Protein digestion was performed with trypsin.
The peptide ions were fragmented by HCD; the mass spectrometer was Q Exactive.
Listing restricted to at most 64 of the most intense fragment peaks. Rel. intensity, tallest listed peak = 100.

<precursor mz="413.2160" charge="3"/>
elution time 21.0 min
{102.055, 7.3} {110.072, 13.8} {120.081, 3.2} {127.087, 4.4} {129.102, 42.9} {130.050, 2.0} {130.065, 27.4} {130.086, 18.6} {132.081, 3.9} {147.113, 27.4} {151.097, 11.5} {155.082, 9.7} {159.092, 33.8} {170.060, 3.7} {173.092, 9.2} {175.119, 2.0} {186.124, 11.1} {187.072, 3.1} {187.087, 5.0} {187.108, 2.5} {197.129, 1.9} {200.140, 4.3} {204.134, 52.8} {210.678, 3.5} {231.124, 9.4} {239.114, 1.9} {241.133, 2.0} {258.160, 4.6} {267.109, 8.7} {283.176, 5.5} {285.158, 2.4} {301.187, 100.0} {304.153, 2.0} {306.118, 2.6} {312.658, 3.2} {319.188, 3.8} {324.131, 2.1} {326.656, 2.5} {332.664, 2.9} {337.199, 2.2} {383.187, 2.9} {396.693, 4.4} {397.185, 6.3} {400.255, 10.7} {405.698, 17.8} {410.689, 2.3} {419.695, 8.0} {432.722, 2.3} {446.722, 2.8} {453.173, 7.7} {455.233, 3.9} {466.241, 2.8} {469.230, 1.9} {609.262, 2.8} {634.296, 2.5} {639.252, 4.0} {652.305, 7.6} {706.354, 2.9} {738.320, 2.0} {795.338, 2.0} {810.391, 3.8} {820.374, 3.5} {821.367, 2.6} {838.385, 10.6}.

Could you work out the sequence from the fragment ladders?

The precursor has m/z 413.2160 and charge 3+, which gives a neutral mass of 1236.626 Da.

We read the y series from the C-terminus, starting from water plus a proton (19.018):
y1 147.113: +128.095 = K
y2 204.134: +57.021 = G
y3 301.187: +97.053 = P
y4 400.255: +99.068 = V
What remains between the final y ion and the whole peptide (MH+)? 837.38 = a gap, not read here

Stepping through the b ions from the N-terminus, beginning from a proton (1.007):
b2 200.140: +199.133 = a mass that would fit A + K
b3 337.199: +137.059 = H
b4 466.241: +129.042 = E
b 652.305: +186.064 = a mass that would fit W, or A + D, or E + G
b 838.385: +186.080 = W

These steps get as far as <gap 199.133>HE<gap 186.064>WVPGK, leaving the gaps open.

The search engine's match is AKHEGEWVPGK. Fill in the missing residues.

199.133 Da is AK, whose residues add up to 199.132.
186.064 Da is GE, whose residues add up to 186.064.
Whole peptide: calculated 1236.625 Da, measured 1236.626.

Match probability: 99%
Fragment assignments: 147.113 y1, 204.134 y2, 301.187 y3, 151.097 y3++, 400.255 y4, 200.140 b2, 337.199 b3, 466.241 b4, 652.305 b6, 326.656 b6++, 838.385 b7, 419.695 b7++, 469.230 b8++, 129.102 y1-H2O, 130.086 y1-NH3, 186.124 y2-H2O, 187.108 y2-NH3, 283.176 y3-H2O, 285.158 y5-NH3++, 319.188 b3-H2O, 634.296 b6-H2O, 820.374 b7-H2O, 410.689 b7-H2O++, 810.391 a7, 127.087 PG-CO internal, 155.082 PG internal, 187.072 EG internal, 197.129 VP internal, 239.114 HE-CO internal, 267.109 HE internal, 306.118 HEG-H2O internal, 324.131 HEG internal, 453.173 HEGE internal, 102.055 Imm-E, 110.072 Imm-H, 159.092 Imm-W